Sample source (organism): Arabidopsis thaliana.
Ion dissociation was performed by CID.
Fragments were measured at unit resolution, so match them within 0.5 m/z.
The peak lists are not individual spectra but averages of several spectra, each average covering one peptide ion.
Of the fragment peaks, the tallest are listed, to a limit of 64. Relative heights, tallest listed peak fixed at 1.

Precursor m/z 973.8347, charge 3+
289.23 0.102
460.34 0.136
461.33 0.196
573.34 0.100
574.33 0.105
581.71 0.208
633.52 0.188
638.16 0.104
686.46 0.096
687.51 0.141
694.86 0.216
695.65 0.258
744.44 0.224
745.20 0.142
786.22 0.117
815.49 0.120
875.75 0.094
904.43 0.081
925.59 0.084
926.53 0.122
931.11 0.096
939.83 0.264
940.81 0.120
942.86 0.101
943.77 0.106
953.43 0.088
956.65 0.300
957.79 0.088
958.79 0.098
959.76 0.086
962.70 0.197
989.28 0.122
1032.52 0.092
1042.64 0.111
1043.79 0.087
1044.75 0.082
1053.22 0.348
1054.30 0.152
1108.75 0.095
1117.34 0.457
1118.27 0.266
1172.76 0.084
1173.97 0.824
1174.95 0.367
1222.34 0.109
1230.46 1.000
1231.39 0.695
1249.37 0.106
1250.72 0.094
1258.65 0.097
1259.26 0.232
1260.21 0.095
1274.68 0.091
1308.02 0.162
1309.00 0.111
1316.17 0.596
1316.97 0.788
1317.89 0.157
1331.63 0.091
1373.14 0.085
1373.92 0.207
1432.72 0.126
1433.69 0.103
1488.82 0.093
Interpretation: [+304.2054]-GRDTLGQEINVTC[+57.0215]EVQQLLGN[+0.9840]NR (0.65); alternatively [+304.2054]-GRDTLGQEINVTC[+57.0215]EVQQ[+0.9840]LLGNNR (0.30)
These differ only in where the modification sits.
Protein match: ATP synthase subunit beta, chloroplastic (atpB, P19366)
Residues: 51-73
Identified fragments under the best match: 289.23 [y2]; 461.33 [y4]; 574.33 [y5]; 581.71 [b8²⁺]; 633.52 [b3]; 638.16 [b9²⁺]; 687.51 [y6]; 744.44 [b11²⁺]; 786.22 [b12-H2O²⁺]; 815.49 [y7]; 904.43 [b6]; 925.59 [y8-H2O]; 926.53 [y8-NH3]; 939.83 [b14²⁺]; 943.77 [y8]; 989.28 [b15²⁺]; 1032.52 [b7]; 1042.64 [y9]; 1043.79 [y9 iso1]; 1053.22 [b16²⁺]; 1117.34 [b17²⁺]; 1173.97 [b18²⁺]; 1230.46 [b19²⁺]; 1258.65 [b20²⁺]; 1274.68 [b9]; 1316.17 [b21²⁺]; 1331.63 [y11]; 1373.14 [b22²⁺]; 1432.72 [y12]; 1433.69 [y12 iso1]